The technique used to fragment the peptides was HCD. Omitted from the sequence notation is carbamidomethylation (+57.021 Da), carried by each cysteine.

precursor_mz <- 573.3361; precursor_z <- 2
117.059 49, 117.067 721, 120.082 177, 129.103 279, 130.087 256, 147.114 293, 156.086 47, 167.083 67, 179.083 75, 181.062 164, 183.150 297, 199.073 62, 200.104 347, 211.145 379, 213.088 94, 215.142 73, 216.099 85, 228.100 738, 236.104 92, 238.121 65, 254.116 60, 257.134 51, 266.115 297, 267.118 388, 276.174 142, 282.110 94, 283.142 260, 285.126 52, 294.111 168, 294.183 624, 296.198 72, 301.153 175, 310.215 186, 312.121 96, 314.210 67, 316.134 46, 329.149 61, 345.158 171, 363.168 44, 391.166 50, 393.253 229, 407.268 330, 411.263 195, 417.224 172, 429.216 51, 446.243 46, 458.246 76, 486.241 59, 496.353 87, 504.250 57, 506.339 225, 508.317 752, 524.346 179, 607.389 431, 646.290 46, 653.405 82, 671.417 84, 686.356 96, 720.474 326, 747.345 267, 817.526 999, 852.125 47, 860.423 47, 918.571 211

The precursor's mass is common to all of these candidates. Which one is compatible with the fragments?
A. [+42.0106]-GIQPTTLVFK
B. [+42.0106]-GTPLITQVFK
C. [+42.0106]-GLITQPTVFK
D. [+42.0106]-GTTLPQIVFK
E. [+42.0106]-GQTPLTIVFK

E, [+42.0106]-GQTPLTIVFK. Counting the matched b and y ions gives 5 for A, 3 for B, 3 for C, 4 for D and 10 for E.

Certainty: 0.99
Fragment assignments: y(7)+ = 817.526; b(2)+ = 228.100; y(2)+ = 294.183; y(5)+ = 607.389; int(PL) = 211.145; a(2)+ = 200.104; y(6)+ = 720.474; int(PL-CO) = 183.150; y(1)+ = 147.114; y(1)-H2O+ = 129.103; y(1)-NH3+ = 130.087; y(3)+ = 393.253; y(4)+ = 506.339; y(8)+ = 918.571; int(PLTIV) = 524.346; immonium F = 120.082; a(3)+ = 301.153; y(2)-H2O+ = 276.174; b(3)-NH3+ = 312.121; int(PLTIVF) = 671.417; int(LT) = 215.142; int(TIV-H2O) = 296.198; int(TIV) = 314.210; b(3)+ = 329.149